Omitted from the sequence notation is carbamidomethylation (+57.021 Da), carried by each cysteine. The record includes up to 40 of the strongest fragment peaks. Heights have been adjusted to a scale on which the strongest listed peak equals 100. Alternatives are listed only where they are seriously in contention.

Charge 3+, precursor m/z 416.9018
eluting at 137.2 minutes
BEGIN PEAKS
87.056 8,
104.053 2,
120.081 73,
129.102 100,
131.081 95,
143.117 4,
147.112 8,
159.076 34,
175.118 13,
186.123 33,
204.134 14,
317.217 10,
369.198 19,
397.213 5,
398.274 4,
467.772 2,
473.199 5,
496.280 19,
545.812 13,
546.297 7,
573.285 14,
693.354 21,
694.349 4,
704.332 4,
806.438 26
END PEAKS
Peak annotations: y1-H2O+ 129.102; a2+ 131.081; F immonium 120.081; b2+ 159.076; y2-H2O+ 186.123; y7+ 806.438; y6+ 693.354; y9++ 496.280; y2+ 204.134; y10++ 545.812; y3+ 317.217; N immonium 87.056; y1+ 147.112; int VGKL 398.274; y8++ 467.772
Interpretation: SAVGKLFNDLGK
Certainty: very strong
Modified residues: none
Precursor mass error: -3.1 ppm
Intensity explained: 85%
Cleavages seen: 8 of 11
Source protein: Large ribosomal subunit protein bL17 (rplQ, Q88QL0)
Location: 74-85
Stretches of unproven order: S1-A2, F7-D9

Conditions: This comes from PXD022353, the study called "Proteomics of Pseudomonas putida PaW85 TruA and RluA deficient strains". The origin of the sample is Pseudomonas putida KT2440. The study asks how loss of the tRNA pseudouridine synthases TruA or RluA changes the proteome of Pseudomonas putida, in relation to an elevated mutation frequency. Wild-type, truA deletion and rluA deletion strains were grown in three independent cultures each to mid-log phase and compared by label-free whole-cell proteomics. Experimental condition: strain: PaW85 (KT2440 isogenic); material: whole cells; genotype: rluA deletion; medium: M9 glucose + casamino acids; time: mid-log phase. Proteins were proteolysed with trypsin. Instrument | LTQ Orbitrap XL.